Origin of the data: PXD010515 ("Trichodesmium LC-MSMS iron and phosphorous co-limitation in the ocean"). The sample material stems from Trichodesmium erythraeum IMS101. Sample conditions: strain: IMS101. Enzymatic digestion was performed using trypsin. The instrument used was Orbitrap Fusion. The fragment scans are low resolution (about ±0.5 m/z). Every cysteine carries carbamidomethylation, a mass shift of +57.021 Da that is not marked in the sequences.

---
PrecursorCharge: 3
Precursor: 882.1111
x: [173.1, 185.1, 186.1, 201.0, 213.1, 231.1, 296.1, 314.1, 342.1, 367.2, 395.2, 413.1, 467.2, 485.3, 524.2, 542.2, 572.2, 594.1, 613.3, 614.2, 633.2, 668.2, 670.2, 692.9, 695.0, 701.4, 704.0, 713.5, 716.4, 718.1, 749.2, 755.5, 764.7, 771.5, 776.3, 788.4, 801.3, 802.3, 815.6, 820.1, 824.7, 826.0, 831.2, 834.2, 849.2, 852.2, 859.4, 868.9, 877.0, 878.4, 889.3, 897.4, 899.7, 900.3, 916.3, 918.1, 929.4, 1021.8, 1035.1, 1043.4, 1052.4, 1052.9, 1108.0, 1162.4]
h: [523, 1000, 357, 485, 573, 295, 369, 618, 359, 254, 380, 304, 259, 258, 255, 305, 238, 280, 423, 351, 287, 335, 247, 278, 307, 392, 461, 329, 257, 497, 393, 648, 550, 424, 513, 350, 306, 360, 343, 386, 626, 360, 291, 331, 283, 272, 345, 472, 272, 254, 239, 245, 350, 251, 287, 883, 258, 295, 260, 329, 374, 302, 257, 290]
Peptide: IVTVETEASEDSIKEVITSAGHTVE
Match confidence: probable
Theoretical neutral mass: 2643.3127 Da
Precursor mass error: -0.5 ppm
Protein: Heavy metal transport/detoxification protein (Tery_4881, Q10VB4)
Location: 40-64
Protein's organism: Trichodesmium erythraeum
Observed mass: 2643.311 Da
Stretches of unproven order: I1-V2, E5-T6, E7-S12, I13-I17, T18-S19, A20-G21, H22-E25
Annotated peaks: a2 at 185.1, b2 at 213.1, b3 at 314.1, b4 at 413.1, y4-H2O at 467.2, y4 at 485.3, y5-H2O or b5-H2O at 524.2, y5 or b5 at 542.2, y11++ or y16+++ at 572.2, y6 at 613.3, y19+++ at 668.2, y13++ at 692.9, y8 at 801.3, y20++ or b20++ at 1052.4, y21-NH3++ or y21-H2O++ at 1108.0